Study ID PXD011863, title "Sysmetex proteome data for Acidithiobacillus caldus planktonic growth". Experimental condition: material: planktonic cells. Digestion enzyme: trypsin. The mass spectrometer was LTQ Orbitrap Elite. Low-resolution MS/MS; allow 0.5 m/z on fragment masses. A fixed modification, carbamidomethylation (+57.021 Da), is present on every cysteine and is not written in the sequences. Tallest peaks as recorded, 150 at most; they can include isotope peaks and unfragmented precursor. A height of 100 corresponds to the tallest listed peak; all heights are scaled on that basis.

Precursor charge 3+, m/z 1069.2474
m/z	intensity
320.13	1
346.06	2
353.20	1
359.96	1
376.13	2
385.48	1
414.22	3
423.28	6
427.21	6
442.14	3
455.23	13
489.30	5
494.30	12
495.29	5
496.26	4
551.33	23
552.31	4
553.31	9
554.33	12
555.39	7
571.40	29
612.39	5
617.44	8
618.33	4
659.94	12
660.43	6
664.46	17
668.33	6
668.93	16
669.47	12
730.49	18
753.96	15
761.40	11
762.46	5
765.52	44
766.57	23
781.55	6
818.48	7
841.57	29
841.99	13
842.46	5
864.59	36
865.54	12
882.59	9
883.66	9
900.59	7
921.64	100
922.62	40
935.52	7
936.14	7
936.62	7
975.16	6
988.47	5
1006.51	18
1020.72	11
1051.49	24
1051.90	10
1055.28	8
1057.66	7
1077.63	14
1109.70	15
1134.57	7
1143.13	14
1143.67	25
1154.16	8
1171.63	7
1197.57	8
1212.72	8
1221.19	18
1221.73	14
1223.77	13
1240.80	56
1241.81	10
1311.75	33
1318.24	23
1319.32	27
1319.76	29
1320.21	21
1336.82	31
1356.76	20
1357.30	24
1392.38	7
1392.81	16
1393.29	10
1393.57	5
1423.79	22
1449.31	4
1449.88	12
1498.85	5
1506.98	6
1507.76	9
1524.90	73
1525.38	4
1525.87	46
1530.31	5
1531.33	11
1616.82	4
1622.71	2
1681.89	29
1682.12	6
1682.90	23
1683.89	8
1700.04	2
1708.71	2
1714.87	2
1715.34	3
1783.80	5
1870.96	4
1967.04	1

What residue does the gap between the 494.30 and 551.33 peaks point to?
The spacing comes out at 57.03. That corresponds to glycine (G), residue mass 57.02.

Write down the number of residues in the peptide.
Peptide length = 31 residues.

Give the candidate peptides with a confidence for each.
QPFVVPLTGGLNLSTPSWAYGVGVTLGALYK
Estimated confidence: 0.99

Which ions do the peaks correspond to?
mz,ion
423.28,y3
494.30,y4
551.33,y5
664.46,y6
765.52,y7
864.59,y8
921.64,y9
1020.72,y10
1077.63,y11
1240.80,y12
1311.75,y13
1681.89,y16
841.57,y16++
935.52,y18++
1318.24,y26++
571.40,b5
668.33,b6
781.55,b7
882.59,b8
1109.70,b11
1223.77,b12
1336.82,b13
668.93,b13++
1423.79,b14
1524.90,b15
1143.13,b22++
1171.63,b23++
1221.19,b24++
1356.76,b27++
1392.38,b28++
455.23,b4-NH3
553.31,b5-H2O
554.33,b5-NH3
1506.98,b15-H2O
753.96,b15-H2O++
1319.32,b26-H2O++
495.29,y4 isotope
552.31,y5 isotope
766.57,y7 isotope
922.62,y9 isotope
1241.81,y12 isotope

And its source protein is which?
Membrane protein involved in aromatic hydrocarbon degradation (BAE27_03005, A0A1E7YQD2), residues 200 to 230.

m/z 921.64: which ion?
m/z 921.64 is due to y9, that is, the last 9 residues (GVTLGALYK), charge 1+.

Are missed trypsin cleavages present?
No missed cleavages.